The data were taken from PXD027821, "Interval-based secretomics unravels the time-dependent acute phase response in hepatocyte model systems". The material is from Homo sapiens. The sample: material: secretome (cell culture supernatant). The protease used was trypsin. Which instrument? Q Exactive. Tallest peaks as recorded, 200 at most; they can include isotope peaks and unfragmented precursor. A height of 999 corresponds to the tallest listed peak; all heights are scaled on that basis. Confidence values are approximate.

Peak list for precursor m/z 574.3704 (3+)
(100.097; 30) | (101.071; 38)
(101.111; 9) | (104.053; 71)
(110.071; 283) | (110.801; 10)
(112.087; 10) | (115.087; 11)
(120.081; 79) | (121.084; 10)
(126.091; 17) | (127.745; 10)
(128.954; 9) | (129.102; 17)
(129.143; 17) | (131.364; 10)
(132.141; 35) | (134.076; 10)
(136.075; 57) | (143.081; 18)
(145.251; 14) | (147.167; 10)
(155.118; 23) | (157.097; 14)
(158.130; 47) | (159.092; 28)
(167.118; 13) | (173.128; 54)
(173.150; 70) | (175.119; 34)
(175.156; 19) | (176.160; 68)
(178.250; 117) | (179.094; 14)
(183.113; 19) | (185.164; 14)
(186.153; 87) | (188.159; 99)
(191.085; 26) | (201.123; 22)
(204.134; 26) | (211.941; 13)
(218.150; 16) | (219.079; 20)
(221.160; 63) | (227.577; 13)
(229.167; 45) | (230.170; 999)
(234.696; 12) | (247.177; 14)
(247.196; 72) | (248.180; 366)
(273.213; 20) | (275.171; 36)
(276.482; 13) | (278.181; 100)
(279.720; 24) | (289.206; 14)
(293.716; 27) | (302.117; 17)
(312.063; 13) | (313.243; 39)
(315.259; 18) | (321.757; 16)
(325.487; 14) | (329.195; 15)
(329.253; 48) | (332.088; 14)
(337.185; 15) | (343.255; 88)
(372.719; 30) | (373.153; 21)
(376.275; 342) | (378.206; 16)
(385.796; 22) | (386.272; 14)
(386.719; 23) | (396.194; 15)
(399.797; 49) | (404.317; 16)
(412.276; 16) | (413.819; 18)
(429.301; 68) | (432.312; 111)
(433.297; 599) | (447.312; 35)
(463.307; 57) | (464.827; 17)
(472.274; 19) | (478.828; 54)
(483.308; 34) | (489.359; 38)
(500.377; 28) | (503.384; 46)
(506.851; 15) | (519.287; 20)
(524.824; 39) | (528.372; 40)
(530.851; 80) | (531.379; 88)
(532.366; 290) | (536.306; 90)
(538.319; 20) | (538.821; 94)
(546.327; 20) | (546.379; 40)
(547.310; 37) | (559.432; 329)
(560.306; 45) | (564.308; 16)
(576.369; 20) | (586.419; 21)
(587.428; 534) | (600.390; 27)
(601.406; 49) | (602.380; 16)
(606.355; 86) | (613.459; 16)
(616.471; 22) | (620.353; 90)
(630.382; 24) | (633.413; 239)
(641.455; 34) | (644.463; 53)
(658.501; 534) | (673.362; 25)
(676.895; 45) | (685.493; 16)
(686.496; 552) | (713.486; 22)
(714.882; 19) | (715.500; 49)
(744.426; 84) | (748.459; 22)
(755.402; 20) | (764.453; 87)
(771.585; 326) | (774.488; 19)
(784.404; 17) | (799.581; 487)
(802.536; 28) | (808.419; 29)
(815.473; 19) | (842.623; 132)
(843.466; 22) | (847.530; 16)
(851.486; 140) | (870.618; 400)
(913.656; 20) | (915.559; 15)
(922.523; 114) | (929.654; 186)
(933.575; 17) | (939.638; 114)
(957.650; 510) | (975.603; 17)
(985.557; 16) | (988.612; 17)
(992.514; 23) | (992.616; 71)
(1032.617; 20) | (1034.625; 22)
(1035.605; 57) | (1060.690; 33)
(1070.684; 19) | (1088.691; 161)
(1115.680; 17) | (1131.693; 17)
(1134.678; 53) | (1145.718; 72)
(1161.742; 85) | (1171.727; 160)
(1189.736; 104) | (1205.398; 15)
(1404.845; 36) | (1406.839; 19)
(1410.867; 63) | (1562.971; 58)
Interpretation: (+229.16)-K(+229.16)VIASMTVGK(+229.16) [high, 99%]
PTMs: a TMT 6/10/11-plex tag on the N-terminus, a TMT 6/10/11-plex tag on K1 and a TMT 6/10/11-plex tag on K10
Formula: C69[13C]12H144N15[15N]3O19S
Calculated monoisotopic mass: 1720.0889 Da
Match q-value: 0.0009
Protein match: AP-1 complex subunit beta-1 (AP1B1, Q10567)
Position in protein: 36-45
Taxon: Homo sapiens
Measured neutral mass: 1720.089 Da
Residues whose order the peaks leave open: none
Ions assigned:
ion	m/z
imm. M	104.053
internal VG-CO	129.102
reporter ion	129.143
internal VG	157.097
internal TV-CO	173.128
internal TV-H2O	183.113
internal SM-CO	191.085
internal TV	201.123
internal SM	219.079
cleaved tag	230.170
y1	376.275
y2	433.297
y3	532.366
a1	559.432
b1	587.428
y4	633.413
a2	658.501
b2	686.496
y5	764.453
a3	771.585
b3	799.581
a4	842.623
y6	851.486
b4	870.618
y7	922.523
a5	929.654
b5-H2O	939.638
b5	957.650
y8	1035.605
a6	1060.690
b6-H2O	1070.684
b6	1088.691
y9	1134.678
a7	1161.742
b7-H2O	1171.727
b7	1189.736